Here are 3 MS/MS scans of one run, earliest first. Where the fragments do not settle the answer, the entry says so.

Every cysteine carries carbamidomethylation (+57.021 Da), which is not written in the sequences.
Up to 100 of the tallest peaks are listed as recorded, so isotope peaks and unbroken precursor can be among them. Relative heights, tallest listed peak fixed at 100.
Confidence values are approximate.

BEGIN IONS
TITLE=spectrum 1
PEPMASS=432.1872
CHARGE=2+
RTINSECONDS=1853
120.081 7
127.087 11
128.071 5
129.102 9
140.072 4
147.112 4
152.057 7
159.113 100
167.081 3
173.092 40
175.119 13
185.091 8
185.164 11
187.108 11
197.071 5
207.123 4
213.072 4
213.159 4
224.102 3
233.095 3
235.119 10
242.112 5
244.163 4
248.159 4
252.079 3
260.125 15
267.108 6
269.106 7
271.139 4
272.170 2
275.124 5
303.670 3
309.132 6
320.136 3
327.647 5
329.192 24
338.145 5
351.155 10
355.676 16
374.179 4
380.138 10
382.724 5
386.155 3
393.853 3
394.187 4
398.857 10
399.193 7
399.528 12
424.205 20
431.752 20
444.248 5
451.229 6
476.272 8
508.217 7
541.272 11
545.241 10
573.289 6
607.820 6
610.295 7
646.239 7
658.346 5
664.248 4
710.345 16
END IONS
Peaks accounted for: -
Candidates, best first: no reliable match

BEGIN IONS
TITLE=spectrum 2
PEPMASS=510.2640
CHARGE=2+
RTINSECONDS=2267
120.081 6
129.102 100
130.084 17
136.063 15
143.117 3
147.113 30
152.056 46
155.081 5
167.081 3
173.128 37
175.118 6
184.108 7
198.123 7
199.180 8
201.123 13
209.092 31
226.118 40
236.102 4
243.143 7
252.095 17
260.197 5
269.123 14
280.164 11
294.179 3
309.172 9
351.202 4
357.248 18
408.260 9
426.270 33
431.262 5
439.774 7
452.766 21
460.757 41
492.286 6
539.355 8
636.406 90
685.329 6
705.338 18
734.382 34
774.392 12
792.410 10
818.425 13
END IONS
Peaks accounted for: -
Candidates, best first: no reliable match

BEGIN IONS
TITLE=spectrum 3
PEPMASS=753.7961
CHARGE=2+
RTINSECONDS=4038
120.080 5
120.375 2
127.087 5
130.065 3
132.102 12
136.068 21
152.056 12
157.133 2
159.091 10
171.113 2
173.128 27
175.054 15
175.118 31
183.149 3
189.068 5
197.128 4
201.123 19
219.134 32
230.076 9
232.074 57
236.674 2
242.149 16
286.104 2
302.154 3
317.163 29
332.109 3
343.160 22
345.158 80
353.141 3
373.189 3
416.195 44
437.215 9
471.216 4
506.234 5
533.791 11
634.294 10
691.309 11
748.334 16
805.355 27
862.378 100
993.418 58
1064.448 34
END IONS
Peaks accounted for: -
Candidates, best first: none found

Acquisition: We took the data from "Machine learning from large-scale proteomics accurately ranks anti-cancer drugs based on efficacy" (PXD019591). The origin of the sample is Homo sapiens. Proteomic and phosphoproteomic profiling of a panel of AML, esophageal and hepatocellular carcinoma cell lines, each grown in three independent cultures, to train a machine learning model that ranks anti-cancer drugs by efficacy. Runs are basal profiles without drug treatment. The proteins were cleaved with trypsin. The experiment used Q Exactive Plus as its mass spectrometer.